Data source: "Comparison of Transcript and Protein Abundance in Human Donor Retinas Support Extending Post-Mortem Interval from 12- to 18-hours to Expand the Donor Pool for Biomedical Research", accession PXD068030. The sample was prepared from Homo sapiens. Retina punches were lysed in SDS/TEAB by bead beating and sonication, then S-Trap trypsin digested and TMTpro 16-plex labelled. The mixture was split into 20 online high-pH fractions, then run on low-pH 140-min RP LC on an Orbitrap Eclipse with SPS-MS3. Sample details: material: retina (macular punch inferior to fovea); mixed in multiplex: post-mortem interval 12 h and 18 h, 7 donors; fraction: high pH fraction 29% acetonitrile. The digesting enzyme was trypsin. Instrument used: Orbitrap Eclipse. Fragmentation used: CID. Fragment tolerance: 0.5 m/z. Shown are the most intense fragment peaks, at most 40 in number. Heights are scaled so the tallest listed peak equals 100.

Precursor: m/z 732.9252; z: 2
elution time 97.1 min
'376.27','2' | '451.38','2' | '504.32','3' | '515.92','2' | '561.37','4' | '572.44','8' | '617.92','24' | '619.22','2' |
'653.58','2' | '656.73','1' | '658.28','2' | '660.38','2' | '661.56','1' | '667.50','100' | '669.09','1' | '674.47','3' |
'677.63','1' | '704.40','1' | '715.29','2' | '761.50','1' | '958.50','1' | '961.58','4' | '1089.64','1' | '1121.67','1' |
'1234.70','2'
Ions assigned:
  376.27 b1
  561.37 b4
  617.92 b10++
  674.47 b5
  761.50 b6
  1121.67 b9
  1234.70 b10
Suggested sequence: [TMTpro]-AGAGLSSLC[Carbamidomethyl]LVL (probable, 90%)
PTMs: a TMTpro tag on the N-terminus and carbamidomethylation on C9
Chemical formula: C58[13C]7H114N14[15N]2O19S
Error: +1.1 ppm
Explained intensity: 22%
Cleavages seen: 6 of 11
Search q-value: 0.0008
Protein: Putative hydrolase DDAH2 (DDAH2, O95865)
Position in protein: 268-279
Taxon: Homo sapiens
Termini: one end was not made by the enzyme